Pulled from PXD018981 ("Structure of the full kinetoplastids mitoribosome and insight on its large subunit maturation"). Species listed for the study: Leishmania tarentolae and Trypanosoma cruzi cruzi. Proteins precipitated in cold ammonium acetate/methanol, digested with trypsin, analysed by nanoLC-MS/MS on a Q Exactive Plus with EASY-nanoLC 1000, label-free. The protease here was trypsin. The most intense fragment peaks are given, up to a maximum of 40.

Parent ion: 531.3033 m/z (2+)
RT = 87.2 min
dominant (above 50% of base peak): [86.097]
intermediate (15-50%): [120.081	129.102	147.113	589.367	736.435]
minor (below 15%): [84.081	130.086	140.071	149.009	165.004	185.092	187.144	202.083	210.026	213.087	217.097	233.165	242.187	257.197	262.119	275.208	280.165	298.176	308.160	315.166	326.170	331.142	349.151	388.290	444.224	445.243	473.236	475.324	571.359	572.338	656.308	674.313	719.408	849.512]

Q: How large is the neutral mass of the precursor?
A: (m/z − 1.00728) × 2 = 1060.592 Da.

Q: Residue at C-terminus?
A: K, lysine.

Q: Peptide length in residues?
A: 9 amino acid residues.

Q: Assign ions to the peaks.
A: 147.11 (y_1 +K), 275.21 (y_2 +K), 388.29 (y_3 +I), 475.32 (y_4 +S), 589.37 (y_5 +N), 736.44 (y_6 +F), 849.51 (y_7 +I), 213.09 (b_2 +(-17.03)-QT), 326.17 (b_3 +I), 473.24 (b_4 +F), 674.31 (b_6 +NS), 129.10 (y_1-H2O), 130.09 (y_1-NH3), 257.20 (y_2-H2O), 571.36 (y_5-H2O), 572.34 (y_5-NH3), 719.41 (y_6-NH3), 308.16 (b_3-H2O), 656.31 (b_6-H2O), 185.09 (a_2), 298.18 (a_3), 445.24 (a_4), 202.08 (NS internal), 242.19 (IK internal), 262.12 (FN internal), 315.17 (NSI internal), 331.14 (FNS-H2O internal), 349.15 (FNS internal), 84.08 (K-NH3 immonium), 86.10 (L/I immonium), 120.08 (F immonium)

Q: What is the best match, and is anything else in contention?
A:
1. (-17.03)-QTIFNSIKK - 99%

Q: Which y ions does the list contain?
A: y1, y2, y3, y4, y5, y6 and y7.

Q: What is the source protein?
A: Pyruvate dehydrogenase E1 component subunit beta (LtaPh_2518000, A0A640KP99, Leishmania tarentolae), residues 269 to 277.